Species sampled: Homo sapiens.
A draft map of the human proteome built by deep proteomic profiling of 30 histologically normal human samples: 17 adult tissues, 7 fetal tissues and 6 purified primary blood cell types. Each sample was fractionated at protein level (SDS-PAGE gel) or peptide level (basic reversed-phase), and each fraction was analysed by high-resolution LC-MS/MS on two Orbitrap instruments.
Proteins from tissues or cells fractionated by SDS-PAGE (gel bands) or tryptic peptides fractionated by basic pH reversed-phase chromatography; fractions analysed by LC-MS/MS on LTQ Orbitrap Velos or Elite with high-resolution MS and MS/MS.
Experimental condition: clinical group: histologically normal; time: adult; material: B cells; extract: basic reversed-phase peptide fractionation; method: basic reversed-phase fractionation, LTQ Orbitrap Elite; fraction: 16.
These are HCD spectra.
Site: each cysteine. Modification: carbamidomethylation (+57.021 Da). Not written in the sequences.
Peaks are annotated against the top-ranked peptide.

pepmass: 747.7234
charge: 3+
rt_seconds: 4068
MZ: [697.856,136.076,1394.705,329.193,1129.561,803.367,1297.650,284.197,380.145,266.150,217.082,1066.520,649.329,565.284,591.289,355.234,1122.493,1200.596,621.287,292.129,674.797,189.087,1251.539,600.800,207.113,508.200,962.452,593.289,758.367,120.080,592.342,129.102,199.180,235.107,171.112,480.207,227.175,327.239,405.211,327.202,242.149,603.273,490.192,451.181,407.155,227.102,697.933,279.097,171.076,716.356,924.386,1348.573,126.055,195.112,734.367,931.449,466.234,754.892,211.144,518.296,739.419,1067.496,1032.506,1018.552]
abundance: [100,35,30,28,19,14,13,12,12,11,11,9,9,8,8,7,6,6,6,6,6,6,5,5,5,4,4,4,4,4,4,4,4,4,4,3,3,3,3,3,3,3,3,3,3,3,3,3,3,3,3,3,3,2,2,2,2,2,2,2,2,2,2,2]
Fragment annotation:
329.193 → y3 +GPR
591.289 → y5 +FD
803.367 → y7 +PD
931.449 → y8 +K
466.234 → y8^2+
1032.506 → y9 +T
1129.561 → y10 +P
565.284 → y10^2+
1200.596 → y11 +A
600.800 → y11^2+
1297.650 → y12 +P
649.329 → y12^2+
1394.705 → y13 +P
697.856 → y13^2+
217.082 → b2 +TD
380.145 → b3 +Y
451.181 → b4 +A
508.200 → b5 +G
621.287 → b6 +L
734.367 → b7 +I
490.192 → b5-H2O
603.273 → b6-H2O
716.356 → b7-H2O
189.087 → a2
480.207 → a5
593.289 → a6
171.112 → internal GL
195.112 → internal PP
199.180 → internal LI-CO
207.113 → internal YA-CO
211.144 → internal IP
227.175 → internal LI
235.107 → internal YA
242.149 → internal AGL
266.150 → internal PPA
279.097 → internal DY
284.197 → internal GLI
292.129 → internal YAG
327.202 → internal PTK
355.234 → internal AGLI
405.211 → internal YAGL
407.155 → internal DYAG
592.342 → internal PPAPTK
120.080 → F immonium
136.076 → Y immonium
Putative peptide: TDYAGLIIPPAPTKPDFDGPR [99%]
Mods: none | Elemental formula: C103H157N25O31 | Calculated monoisotopic mass: 2240.1477 Da | Mass error: +0.3 ppm | Share of listed intensity explained: 86% | Cleavages seen: 15 of 20 | Protein match: Sorting nexin-5 (SNX5, Q9Y5X3) | Residues: 83-103 | Precursor neutral mass: 2240.148 Da